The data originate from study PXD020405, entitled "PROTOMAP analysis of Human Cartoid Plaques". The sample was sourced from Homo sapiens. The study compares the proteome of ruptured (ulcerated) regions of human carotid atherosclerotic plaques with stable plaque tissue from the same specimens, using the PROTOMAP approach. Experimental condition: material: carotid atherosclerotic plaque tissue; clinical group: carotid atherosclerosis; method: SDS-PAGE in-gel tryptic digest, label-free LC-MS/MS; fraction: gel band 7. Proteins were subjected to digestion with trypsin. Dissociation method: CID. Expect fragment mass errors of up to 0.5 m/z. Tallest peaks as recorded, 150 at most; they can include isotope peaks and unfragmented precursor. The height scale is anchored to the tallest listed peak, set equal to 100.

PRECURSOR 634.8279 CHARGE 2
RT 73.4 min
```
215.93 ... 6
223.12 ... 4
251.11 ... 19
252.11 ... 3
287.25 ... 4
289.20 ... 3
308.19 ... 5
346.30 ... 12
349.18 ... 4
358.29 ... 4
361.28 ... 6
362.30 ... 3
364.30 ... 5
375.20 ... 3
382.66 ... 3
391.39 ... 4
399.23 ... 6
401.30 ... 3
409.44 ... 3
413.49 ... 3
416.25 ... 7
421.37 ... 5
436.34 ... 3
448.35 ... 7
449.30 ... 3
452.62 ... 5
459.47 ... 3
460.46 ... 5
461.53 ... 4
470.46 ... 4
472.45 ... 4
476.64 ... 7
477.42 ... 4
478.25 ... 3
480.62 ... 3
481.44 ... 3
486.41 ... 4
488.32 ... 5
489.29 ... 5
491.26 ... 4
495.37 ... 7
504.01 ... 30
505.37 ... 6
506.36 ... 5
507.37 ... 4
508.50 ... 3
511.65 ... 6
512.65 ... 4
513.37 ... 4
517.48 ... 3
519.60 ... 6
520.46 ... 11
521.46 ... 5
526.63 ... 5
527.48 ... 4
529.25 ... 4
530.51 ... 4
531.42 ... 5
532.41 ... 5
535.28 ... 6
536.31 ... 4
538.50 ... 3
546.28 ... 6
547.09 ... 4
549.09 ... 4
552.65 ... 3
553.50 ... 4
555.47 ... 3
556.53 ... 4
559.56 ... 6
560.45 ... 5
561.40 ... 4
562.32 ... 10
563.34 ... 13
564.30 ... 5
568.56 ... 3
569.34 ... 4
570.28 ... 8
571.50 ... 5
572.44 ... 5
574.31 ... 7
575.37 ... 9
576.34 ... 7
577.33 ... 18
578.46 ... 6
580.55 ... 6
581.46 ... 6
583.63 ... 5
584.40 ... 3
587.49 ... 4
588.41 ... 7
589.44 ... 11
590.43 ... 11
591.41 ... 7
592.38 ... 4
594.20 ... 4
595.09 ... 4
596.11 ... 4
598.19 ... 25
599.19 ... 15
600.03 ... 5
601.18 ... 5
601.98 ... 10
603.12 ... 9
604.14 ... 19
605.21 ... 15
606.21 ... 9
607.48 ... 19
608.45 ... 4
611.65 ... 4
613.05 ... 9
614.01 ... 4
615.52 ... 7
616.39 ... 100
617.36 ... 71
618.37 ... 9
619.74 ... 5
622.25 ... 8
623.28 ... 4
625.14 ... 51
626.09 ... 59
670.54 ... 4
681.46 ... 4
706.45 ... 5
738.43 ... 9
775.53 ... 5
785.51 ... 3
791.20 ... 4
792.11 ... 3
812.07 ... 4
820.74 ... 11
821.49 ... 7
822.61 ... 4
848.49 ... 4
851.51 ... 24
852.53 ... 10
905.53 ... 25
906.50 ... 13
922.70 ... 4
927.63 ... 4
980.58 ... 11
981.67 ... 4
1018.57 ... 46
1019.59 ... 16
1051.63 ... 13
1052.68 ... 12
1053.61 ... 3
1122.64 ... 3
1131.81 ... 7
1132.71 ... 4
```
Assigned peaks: 349.18 is y3+ +SN[+0.9840]K; 448.35 is y4+ +V; 563.34 is y5+ +D; 848.49 is y8+ +GLD; 905.53 is y9+ +G; 1018.57 is y10+ +I; 251.11 is b2+ +HL; 364.30 is b3+ +I; 421.37 is b4+ +G; 706.45 is b7+ +GLD; 1122.64 is b11+; 346.30 is b3-H2O+; 626.09 is precursor-H2O++; 564.30 is y5+ M+1; 906.50 is y9+ M+1; 1019.59 is y10+ M+1
Best match: HLIGGLDDVSN[+0.9840]K [0.98]
PTMs: deamidation on N11; Formula: C54H89N15O20; Matched intensity: 19%; Protein match: cGMP-dependent protein kinase 1 (PRKG1, Q13976); Organism: Homo sapiens; Observed mass: 1267.641 Da; Residues the ladder does not order: H1-L2, G5-D7, S10-N11